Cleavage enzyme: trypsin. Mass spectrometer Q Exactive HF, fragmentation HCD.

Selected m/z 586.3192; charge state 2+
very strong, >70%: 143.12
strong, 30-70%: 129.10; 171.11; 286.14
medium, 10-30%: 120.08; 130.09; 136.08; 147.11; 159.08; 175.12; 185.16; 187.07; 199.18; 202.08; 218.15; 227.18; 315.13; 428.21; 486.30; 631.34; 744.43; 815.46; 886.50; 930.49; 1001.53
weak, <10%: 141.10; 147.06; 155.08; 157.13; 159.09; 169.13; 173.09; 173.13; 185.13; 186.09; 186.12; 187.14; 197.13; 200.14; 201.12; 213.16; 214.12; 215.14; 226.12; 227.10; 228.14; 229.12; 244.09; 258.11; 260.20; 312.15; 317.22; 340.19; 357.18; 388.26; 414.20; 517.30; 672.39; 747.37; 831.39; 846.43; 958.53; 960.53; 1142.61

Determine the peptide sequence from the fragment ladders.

Neutral precursor mass: 1170.624 Da, from m/z 586.3192 at charge 2+.

Stepping through the y ions from the C-terminus, beginning from water plus a proton (19.018):
y1 147.11: +128.09 = K
y2 218.15: +71.04 = A
y3 317.22: +99.07 = V
y4 388.26: +71.04 = A
y5 517.30: +129.04 = E
y6 631.34: +114.04 = N
y7 744.43: +113.09 = L/I
y8 815.46: +71.03 = A
y9 886.50: +71.04 = A
y10 1001.53: +115.03 = D
MH+ exceeds the last y ion by 170.10, corresponding to a gap that could be A + V, or G + L/I

b ions: N-terminus first, starting mass one proton (1.007):
b2 171.11: +170.10 = a gap that could be A + V, or G + L/I
b3 286.14: +115.03 = D
b4 357.18: +71.04 = A
b5 428.21: +71.03 = A

So far the sequence reads <gap 170.10>DAALNEAVAK, with masses in place of the unread parts. I and L are not distinguished.

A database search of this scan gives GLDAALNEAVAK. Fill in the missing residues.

Gap 170.10 -> GL (170.106)
Whole peptide: calculated 1170.624 Da, measured 1170.624.

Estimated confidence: 0.99
Peak assignments: 143.12 = a2, 129.10 = y1-H2O, 171.11 = b2, 286.14 = b3, 744.43 = y7, 147.11 = y1, 815.46 = y8, 631.34 = y6, 315.13 = NEA internal, 1001.53 = y10, 218.15 = y2, 187.07 = DA internal, 428.21 = b5, 130.09 = y1-NH3, 886.50 = y9, 159.08 = DA-CO internal, 357.18 = b4, 244.09 = NE internal, 317.22 = y3, 201.12 = y2-NH3, 157.13 = AL-CO internal, 388.26 = y4, 229.12 = LD internal, 200.14 = y2-H2O, 228.14 = LN internal, 517.30 = y5, 185.13 = AL internal, 414.20 = NEAV internal